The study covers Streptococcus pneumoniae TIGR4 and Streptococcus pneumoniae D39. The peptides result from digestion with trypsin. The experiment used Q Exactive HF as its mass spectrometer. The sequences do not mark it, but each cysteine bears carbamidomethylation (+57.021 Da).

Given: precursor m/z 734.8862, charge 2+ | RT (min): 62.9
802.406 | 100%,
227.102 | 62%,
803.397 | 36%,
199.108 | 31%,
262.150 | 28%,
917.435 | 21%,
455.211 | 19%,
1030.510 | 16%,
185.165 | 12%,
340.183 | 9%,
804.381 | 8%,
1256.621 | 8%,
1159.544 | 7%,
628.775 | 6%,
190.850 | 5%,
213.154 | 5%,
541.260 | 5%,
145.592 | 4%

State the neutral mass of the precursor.
1467.758 Da, where the mass equals 2 times (m/z − 1.00728).

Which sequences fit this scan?
IVPEIDPSQIDSR, probability 0.99

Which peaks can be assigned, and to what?
802.406 (y7), 227.102 (internal PE), 199.108 (internal PE-28), 262.150 (y2), 917.435 (y8), 455.211 (internal PEID), 1030.510 (y9), 185.165 (a2), 1256.621 (y11), 1159.544 (y10), 541.260 (internal PSQID)

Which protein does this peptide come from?
YbbR-like lipoprotein, putative (SPD_1391, A0A0H2ZR21, Streptococcus pneumoniae), residues 142 to 154.

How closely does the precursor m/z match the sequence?
We calculate m/z 734.8857, so the error is +0.6 ppm.